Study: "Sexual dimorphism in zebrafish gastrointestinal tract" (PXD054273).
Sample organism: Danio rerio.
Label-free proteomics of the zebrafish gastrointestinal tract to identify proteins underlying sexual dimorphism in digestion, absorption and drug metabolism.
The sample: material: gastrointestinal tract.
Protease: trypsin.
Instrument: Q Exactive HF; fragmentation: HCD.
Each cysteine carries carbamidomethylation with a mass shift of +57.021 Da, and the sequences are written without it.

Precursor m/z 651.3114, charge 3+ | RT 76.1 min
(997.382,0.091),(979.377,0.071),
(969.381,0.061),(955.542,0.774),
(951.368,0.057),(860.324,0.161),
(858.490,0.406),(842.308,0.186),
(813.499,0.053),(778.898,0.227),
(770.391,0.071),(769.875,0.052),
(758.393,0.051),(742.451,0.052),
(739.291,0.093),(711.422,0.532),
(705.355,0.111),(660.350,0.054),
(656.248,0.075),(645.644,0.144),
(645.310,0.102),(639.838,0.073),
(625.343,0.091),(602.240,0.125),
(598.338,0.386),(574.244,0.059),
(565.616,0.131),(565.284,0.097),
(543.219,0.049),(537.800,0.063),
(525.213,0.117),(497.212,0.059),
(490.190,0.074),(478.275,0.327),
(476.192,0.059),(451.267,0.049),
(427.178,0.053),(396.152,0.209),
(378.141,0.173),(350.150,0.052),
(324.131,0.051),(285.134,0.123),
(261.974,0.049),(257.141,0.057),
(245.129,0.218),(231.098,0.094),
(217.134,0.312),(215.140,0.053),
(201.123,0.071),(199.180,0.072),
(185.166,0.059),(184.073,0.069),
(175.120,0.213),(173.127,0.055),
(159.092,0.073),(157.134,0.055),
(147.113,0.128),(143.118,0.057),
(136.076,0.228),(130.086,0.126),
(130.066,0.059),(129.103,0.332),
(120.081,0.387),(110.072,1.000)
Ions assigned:
  110.072 immonium H
  120.081 immonium F
  136.076 immonium Y
  175.120 y1
  217.134 internal PF-CO
  231.098 a2
  245.129 internal PF
  257.141 internal HF-CO
  285.134 internal HF
  324.131 internal ADH
  378.141 b3-H2O
  396.152 b3
  451.267 y3
  478.275 y7^2
  490.190 b8-H2O^2
  497.212 internal DHPF
  525.213 b4-H2O
  543.219 b4
  565.284 y13^3
  565.616 y13^3+i
  598.338 y4
  639.838 y10^2
  645.310 precursor-H2O^3
  645.644 precursor-NH3^3
  656.248 b5-H2O
  705.355 y11^2
  711.422 y5
  769.875 y12-H2O^2
  770.391 y12-NH3^2
  778.898 y12^2
  842.308 b7-H2O
  858.490 y6
  860.324 b7
  955.542 y7
  979.377 b8-H2O
  997.382 b8
Shortlist: {"EEHFMADHPFLFYIR": 0.99}
Intensity explained: 77%
Backbone bonds with an ion: 11 of 14
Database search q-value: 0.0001
Organism: Danio rerio